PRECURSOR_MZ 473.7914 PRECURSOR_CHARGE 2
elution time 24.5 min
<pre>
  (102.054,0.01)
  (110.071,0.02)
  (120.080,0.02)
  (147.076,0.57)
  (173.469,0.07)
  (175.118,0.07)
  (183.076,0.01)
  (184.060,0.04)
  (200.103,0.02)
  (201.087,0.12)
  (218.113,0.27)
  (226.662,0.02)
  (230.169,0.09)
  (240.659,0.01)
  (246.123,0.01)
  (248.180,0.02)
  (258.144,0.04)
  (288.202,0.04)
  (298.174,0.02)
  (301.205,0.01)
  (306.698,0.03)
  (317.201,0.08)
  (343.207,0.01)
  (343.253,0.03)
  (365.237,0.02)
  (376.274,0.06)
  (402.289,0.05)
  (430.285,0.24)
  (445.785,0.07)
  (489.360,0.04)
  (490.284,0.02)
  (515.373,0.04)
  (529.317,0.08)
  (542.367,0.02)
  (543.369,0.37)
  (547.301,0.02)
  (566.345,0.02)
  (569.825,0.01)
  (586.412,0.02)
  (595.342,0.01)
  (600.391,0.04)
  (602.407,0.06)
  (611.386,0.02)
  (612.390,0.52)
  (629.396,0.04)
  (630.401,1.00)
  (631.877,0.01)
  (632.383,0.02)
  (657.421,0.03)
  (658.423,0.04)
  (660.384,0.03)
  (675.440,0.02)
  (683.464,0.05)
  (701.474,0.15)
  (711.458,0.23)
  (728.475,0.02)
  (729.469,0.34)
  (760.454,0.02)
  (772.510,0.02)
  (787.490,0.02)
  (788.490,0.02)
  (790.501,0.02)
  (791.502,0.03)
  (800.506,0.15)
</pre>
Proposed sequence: (+229.16)-SLLSVAQ [99%]
Theoretical neutral mass: 945.5698 Da; Mass error: -1.6 ppm; Intensity explained: 78%; Backbone bonds with an ion: 6 of 6; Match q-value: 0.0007; Source protein: methionyl-tRNA formyltransferase (CTHT_0063170, G0SEB6); Location: 413-419; Species: Chaetomium thermophilum; Neutral mass: 945.568 Da; Order not shown by the fragments: none
Peak identities:
147.076	y1+
200.103	y2-H2O+
201.087	y2-NH3+
218.113	y2+
230.169	tag ion
258.144	internal-SVA
317.201	b1+
402.289	a2+
430.285	b2+
515.373	a3+
543.369	b3+
602.407	a4+
612.390	b4-H2O+
630.401	b4+
701.474	a5+
711.458	b5-H2O+
729.469	b5+
772.510	a6+
800.506	b6+

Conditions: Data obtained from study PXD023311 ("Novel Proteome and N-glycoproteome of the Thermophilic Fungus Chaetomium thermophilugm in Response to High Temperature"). Organism(s): Thermochaetoides thermophila. Sample conditions: strain: CGMCC 3.17990; material: mycelium; medium: CCM medium; time: 3 days growth; temperature: 30, 50 and 55 °C mixed in one TMT set; fraction: 14. The sample was digested using trypsin. Instrument: Q Exactive Plus, HCD.